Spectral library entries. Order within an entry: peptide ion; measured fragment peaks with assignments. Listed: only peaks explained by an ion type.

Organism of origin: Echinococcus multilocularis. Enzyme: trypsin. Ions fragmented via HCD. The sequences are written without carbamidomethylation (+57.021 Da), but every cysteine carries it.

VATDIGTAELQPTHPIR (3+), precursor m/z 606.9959
[
[143.118,32] a2,
[145.098,5] internal AT-CO,
[171.113,37] b2,
[173.093,9] internal AT,
[175.119,15] y1,
[189.087,4] internal TD-CO,
[201.087,8] internal AE,
[217.082,12] internal TD,
[242.149,5] internal LQ,
[270.109,9] internal ATD-H2O,
[272.160,5] b3,
[288.120,9] internal ATD,
[302.136,5] internal TAE,
[359.155,7] internal GTAE,
[360.710,7] y6^2,
[369.179,6] b4-H2O,
[385.256,27] y3,
[387.186,11] b4,
[416.227,9] y7-NH3^2,
[522.314,9] y4,
[703.392,6] y6-NH3,
[720.415,100] y6,
[830.466,4] y7-H2O,
[831.456,6] y7-NH3,
[848.478,20] y7,
[961.554,18] y8,
[1090.608,10] y9,
[1161.627,9] y10,
[1319.696,8] y12
]
Assignment confidence: 99%

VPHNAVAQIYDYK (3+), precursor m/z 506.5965
[
[110.072,46] Imm-H,
[129.102,82] y1-H2O,
[130.086,18] y1-NH3,
[136.076,83] Imm-Y,
[147.113,47] y1,
[200.103,17] internal AQ,
[235.118,21] internal PH,
[252.109,19] internal HN,
[279.098,16] internal YD,
[292.164,26] y2-H2O,
[310.176,100] y2,
[323.146,17] internal HNA,
[420.199,21] internal PHNA,
[425.201,25] y3,
[448.226,13] b4,
[491.272,19] a5,
[519.267,52] b5,
[588.264,49] y4,
[590.307,23] internal PHNAVA,
[618.335,16] b6,
[701.349,29] y5,
[812.379,17] y6-NH3,
[817.432,12] b8
]
Assignment confidence: 99%

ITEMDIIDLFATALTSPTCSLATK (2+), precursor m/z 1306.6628
[
[197.128,27] b2-H2O,
[215.139,25] b2,
[231.097,31] internal TE,
[248.160,21] y2,
[319.195,32] y3,
[326.170,41] b3-H2O,
[342.203,38] internal DII,
[344.182,29] b3,
[358.104,25] internal EMD-H2O,
[360.157,28] internal MDI,
[376.117,21] internal EMD,
[477.166,54] internal TEMD,
[519.311,22] y5,
[562.250,20] a5,
[572.229,57] b5-H2O,
[590.249,99] b5,
[630.290,24] internal PTCSLA,
[675.333,23] a6,
[685.316,35] b6-H2O,
[703.331,55] b6,
[877.444,100] y8,
[931.447,41] b8,
[964.479,94] y9,
[1065.520,72] y10,
[1178.611,55] y11,
[1249.631,33] y12,
[1350.672,32] y13,
[1351.675,33] y13 13C,
[1421.710,31] y14
]
Assignment confidence: 99%

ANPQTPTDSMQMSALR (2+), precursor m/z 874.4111
[
[169.061,3] b2-NH3,
[175.119,10] y1,
[186.088,10] b2,
[198.124,10] internal PQ-CO,
[212.103,3] internal NP,
[217.081,4] internal TD,
[226.119,78] internal PQ,
[230.114,6] internal QT,
[266.114,5] b3-NH3,
[283.140,10] b3,
[309.155,12] internal PQT-H2O,
[327.166,56] internal PQT,
[394.174,4] b4-NH3,
[446.274,7] y4,
[495.219,6] b5-NH3,
[512.245,6] b5,
[577.311,7] y5,
[618.789,5] y11^2,
[660.305,8] y12-H2O^2,
[669.316,4] y12^2,
[705.372,7] y6,
[772.859,5] y14-H2O^2,
[781.869,5] y14^2,
[836.415,6] y7,
[923.443,24] y8,
[1038.476,8] y9,
[1139.513,7] y10,
[1218.561,5] y11-H2O,
[1236.570,100] y11,
[1337.617,26] y12,
[1448.653,3] y13-NH3
]
Assignment confidence: 99%

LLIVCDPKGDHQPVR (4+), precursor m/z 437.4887
[
[175.119,32] y1,
[185.165,36] internal IV-CO,
[199.181,100] a2,
[213.159,8] internal IV,
[226.155,14] internal PK,
[227.176,28] b2,
[276.065,11] internal CD,
[371.240,36] y3,
[398.205,9] internal DPKG,
[468.754,14] y8^2,
[499.299,8] y4,
[508.274,8] y9-H2O^2,
[517.281,63] y9^2,
[654.809,11] y11^2,
[655.314,11] y11^2 13C,
[704.341,10] y12^2,
[808.406,25] y7,
[1033.559,12] y9
]
Assignment confidence: 99%

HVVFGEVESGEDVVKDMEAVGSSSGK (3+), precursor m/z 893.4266
[
[187.072,6] internal GE,
[204.134,10] y2,
[209.140,100] a2,
[237.135,79] b2,
[286.140,5] internal GEV,
[291.166,11] y3,
[302.098,5] internal GED,
[318.192,43] b3-H2O,
[334.141,9] internal FGE,
[336.202,22] b3,
[378.198,12] y4,
[389.130,6] internal SGED,
[433.211,10] internal VFGE,
[465.232,8] y5,
[522.252,39] y6,
[598.285,6] y12^2,
[621.319,17] y7,
[669.334,11] b6,
[692.358,15] y8,
[768.401,8] b7,
[821.404,9] y9,
[891.414,7] y18^2,
[897.445,11] b8,
[952.444,14] y10,
[1005.464,6] y20^2,
[1067.466,26] y11,
[1098.503,11] y22^2,
[1172.038,11] y23^2,
[1195.560,20] y12,
[1221.581,16] y24^2,
[1222.073,26] y24^2 13C,
[1285.559,11] b12,
[1294.623,9] y13,
[1384.627,6] b13,
[1483.707,5] b14,
[1781.806,5] y18
]
Assignment confidence: 99%